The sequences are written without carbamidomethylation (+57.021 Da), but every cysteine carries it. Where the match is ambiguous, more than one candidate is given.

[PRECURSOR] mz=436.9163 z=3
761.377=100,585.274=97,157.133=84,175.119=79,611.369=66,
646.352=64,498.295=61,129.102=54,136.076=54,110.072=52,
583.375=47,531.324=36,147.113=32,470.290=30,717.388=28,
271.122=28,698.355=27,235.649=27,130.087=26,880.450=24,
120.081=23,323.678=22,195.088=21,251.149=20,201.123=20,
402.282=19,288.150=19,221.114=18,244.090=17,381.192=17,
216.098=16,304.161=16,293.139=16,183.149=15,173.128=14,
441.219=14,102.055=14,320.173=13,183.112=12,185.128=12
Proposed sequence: MRPILLSGHER
Conf.: 90%
Next best: none
Mods: none
Error: +10.6 ppm
Organism: Neurospora crassa
Observed mass: 1307.727 Da
Order taken from the database: M1-R2, P3-L5, S7-G8
Assignments: 175.119 -> y1; 304.161 -> y2; 441.219 -> y3; 221.114 -> y3++; 585.274 -> y5; 293.139 -> y5++; 698.355 -> y6; 288.150 -> b2; 611.369 -> b5; 271.122 -> b2-NH3; 583.375 -> a5; 102.055 -> immonium E; 110.072 -> immonium H

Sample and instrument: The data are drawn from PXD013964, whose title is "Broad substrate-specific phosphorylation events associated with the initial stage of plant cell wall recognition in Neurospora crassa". Organism: Neurospora crassa. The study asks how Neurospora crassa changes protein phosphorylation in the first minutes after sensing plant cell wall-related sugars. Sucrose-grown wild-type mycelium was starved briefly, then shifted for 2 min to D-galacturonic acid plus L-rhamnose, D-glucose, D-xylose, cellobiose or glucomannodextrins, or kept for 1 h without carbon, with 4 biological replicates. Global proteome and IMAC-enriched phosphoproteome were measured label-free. Recorded for this sample: strain: FGSC 2489; genotype: wild type; medium: Vogel's salts, pre-grown on 2% sucrose; treatment: glucomannodextrins; dose: 2 mM; time: 2 minute. For digestion, trypsin was used. Note that the instrument was Q Exactive.